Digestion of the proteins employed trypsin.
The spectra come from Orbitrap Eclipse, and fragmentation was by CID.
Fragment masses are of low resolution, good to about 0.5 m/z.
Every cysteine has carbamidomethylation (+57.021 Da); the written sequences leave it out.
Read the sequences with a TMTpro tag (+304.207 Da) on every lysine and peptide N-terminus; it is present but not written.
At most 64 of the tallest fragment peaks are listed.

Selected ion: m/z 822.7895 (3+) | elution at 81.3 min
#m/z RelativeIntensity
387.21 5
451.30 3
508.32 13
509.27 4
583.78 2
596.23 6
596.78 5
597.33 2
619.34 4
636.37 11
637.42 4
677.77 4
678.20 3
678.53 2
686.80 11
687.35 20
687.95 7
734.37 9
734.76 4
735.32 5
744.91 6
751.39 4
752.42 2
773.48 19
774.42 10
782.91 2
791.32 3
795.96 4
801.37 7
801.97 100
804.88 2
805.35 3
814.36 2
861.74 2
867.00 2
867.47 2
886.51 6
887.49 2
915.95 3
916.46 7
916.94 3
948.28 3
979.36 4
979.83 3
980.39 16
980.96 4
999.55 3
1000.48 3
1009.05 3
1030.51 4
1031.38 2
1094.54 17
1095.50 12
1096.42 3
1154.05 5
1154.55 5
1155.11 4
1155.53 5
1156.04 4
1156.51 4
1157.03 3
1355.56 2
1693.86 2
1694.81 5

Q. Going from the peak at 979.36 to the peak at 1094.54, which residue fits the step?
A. The gap amounts to 115.18; the matching residue is aspartate (D) at residue mass 115.03.

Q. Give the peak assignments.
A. 387.21 y4^2, 451.30 y1, 508.32 y2, 509.27 y2 M+1, 596.23 b8^2, 619.34 y3-17, 636.37 y3, 637.42 y3 M+1, 687.35 y9^2, 734.37 b10^2, 751.39 b4, 752.42 b4 M+1, 773.48 y4, 774.42 y4 M+1, 801.97 y11^2, 886.51 y5, 887.49 y5 M+1, 915.95 b13^2, 979.36 b6, 980.39 b14^2, 1094.54 b7, 1095.50 b7 M+1, 1693.86 b12

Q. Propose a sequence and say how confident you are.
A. M[Oxidation]EAVLDDPYILIHQGK 99%

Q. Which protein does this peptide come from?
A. Chaperonin GroEL (groEL, A0A291QDT9), residues 209 to 224 (not unique: other genes encoding it, 1).

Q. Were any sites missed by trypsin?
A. None.

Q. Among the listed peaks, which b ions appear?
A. b4, b6, b7, b8, b10, b12, b13 and b14.